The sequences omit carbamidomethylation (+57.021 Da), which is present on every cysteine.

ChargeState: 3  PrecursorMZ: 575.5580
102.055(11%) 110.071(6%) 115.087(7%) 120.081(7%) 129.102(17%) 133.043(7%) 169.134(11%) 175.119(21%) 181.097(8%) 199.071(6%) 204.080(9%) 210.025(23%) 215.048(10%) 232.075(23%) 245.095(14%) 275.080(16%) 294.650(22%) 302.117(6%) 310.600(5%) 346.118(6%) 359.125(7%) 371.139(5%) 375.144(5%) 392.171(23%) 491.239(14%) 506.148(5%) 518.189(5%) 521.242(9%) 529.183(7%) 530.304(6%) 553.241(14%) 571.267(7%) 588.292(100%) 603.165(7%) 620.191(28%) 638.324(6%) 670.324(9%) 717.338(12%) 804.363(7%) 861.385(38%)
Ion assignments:
mz,ion
175.119,y(1) +R
392.171,y(3) +GC
491.239,y(4) +V
588.292,y(5) +P
294.650,y(5)++
717.338,y(6) +E
804.363,y(7) +S
861.385,y(8) +G
553.241,y(10)++ +PM[Oxidation]
232.075,b(2) +AC
346.118,b(3) +N
506.148,b(4) +C
620.191,b(5) +N
375.144,y(3)-NH3
571.267,y(5)-NH3
521.242,y(10)-CH4SO++
603.165,b(5)-NH3
204.080,a(2)
245.095,int(PM[Oxidation])
275.080,int(CN)
302.117,int(PM[Oxidation]G)
518.189,int(PM[Oxidation]GSE)
102.055,immonium E
133.043,immonium C(cam)
Ranked matches:
1. ACNCNPM[Oxidation]GSEPVGCR 99%
Formula: C64H105N23O25S4
Mass error: -0.8 ppm
Explained intensity: 75%
Backbone bonds with an ion: 11 of 14
Protein: Laminin subunit gamma-2 (LAMC2, Q13753)
Protein's organism: Homo sapiens
Observed mass: 1723.652 Da
Order taken from the database: A1-C2, P6-M7, G13-C14

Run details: The sample analysed here came from Homo sapiens. Proteins were cut into peptides with trypsin. Fragmented using HCD.